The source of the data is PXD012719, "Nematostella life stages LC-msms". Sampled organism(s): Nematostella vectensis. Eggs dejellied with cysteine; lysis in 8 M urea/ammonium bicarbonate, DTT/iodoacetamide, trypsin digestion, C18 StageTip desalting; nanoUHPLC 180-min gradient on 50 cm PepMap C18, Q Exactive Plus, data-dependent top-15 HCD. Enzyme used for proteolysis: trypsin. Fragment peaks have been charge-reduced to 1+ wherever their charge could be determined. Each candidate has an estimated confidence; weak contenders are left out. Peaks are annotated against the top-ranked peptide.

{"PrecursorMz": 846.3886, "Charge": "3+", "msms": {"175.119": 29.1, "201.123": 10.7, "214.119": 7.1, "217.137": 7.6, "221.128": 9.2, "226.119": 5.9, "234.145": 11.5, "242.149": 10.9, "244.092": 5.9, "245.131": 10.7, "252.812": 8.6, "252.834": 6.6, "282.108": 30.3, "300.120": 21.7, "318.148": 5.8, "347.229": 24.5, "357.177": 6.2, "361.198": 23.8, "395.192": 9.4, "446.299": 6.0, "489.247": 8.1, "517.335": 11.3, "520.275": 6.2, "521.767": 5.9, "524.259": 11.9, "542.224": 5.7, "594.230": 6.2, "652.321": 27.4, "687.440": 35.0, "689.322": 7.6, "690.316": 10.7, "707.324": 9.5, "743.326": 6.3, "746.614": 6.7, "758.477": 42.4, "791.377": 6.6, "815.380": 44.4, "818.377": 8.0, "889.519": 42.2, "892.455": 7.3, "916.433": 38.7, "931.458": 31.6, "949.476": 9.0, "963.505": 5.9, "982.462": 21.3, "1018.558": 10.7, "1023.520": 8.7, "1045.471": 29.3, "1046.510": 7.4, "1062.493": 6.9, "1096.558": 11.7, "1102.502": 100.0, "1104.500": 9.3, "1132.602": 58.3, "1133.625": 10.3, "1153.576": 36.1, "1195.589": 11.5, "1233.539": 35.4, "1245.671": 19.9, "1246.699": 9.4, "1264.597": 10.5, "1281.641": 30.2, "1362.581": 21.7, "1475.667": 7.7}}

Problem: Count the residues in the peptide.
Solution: Peptide length = 20 residues.

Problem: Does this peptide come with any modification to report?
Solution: Yes, record carbamidomethylation on C3.

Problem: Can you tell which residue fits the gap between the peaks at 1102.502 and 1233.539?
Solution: The separation is 131.037, consistent with methionine (M) at residue mass 131.040.

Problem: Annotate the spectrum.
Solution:
- 175.119: y1
- 361.198: y2
- 524.259: y3
- 652.321: y4
- 815.380: y5
- 916.433: y6
- 1045.471: y7
- 1102.502: y8
- 1233.539: y9
- 1362.581: y10
- 1475.667: y11
- 690.316: b6
- 818.377: b7
- 931.458: b8
- 1062.493: b9
- 318.148: y4-NH3²⁺

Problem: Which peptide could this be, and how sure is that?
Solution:
#1 TDC[+57.0215]SLLQLMLEMGETYQYWR (0.99)

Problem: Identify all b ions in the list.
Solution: b6, b7, b8 and b9.

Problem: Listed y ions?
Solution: y1, y2, y3, y4, y5, y6, y7, y8, y9, y10 and y11.

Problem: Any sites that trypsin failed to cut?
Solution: No site was missed.

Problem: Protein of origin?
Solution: Calcium-transporting ATPase (NEMVEDRAFT_v1g166010, A7S3H9), residues 482 to 501.